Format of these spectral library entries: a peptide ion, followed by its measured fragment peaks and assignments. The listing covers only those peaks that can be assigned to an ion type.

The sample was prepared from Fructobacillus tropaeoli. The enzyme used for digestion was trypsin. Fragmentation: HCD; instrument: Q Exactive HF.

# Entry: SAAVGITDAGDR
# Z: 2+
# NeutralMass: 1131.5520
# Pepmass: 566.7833
Product m/z	RA	Annotation
60.045	48	a1
72.081	348	V immonium
86.097	183	L/I immonium
129.103	33	int(VG-28)
131.081	262	a2
143.118	330	int(AV-28)
157.097	24	int(VG)
159.076	687	b2
171.113	119	int(AV)
175.119	179	y1
212.103	24	b3-18
228.133	55	int(AVG)
230.113	1000	b3
301.188	104	a4
311.171	24	b4-18
329.182	72	b4
347.169	39	y3
368.191	40	b5-18
386.202	56	b5
418.205	358	y4
533.231	69	y5
634.279	287	y6
747.361	51	y7
804.383	256	y8
$$$$
Match probability: 0.99